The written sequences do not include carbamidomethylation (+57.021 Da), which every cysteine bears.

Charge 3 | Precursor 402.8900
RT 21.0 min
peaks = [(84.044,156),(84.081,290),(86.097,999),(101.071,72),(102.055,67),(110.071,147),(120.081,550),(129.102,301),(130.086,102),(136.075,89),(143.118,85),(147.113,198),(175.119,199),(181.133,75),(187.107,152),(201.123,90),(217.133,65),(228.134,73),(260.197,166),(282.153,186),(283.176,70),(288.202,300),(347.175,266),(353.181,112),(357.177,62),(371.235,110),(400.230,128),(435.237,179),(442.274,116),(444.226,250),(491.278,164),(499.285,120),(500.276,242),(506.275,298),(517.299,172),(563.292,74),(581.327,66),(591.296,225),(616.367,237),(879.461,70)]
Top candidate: KAM[Oxidation]PFVQELK
Probability: 99%
Mods: oxidation on M3; Elemental formula: C55H91N13O15S; Precursor mass error: +0.3 ppm; Matched intensity: 63%; Bonds covered: 6 of 9; From protein: leucine--tRNA ligase (SMACR_08166, A0A8S8ZKG9); Species: Sordaria macrospora; Residues whose order the peaks leave open: K1-M3, Q7-E8
Fragment annotation: 84.044 [Imm-E-H2O], 84.081 [Imm-K-NH3], 86.097 [Imm-L/I], 101.071 [Imm-Q], 102.055 [Imm-E], 120.081 [Imm-F], 129.102 [y1-H2O], 130.086 [y1-NH3], 147.113 [y1], 228.134 [int. VQ], 260.197 [y2], 283.176 [b3-CH4SO], 347.175 [b3], 357.177 [int. VQE], 444.226 [b4], 499.285 [y4-H2O], 500.276 [y4-NH3], 517.299 [y4], 591.296 [b5], 616.367 [y5]

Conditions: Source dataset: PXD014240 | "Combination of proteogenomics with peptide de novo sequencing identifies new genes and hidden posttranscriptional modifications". Derived from Sordaria macrospora. Recorded for this sample: strain: R19027 (wild type); genotype: wild type; genome: PRJNA391581; material: mycelium; time: 7 days; medium: BMM liquid medium; method: trypsin digestion, pH 8. Protein digestion was performed with trypsin.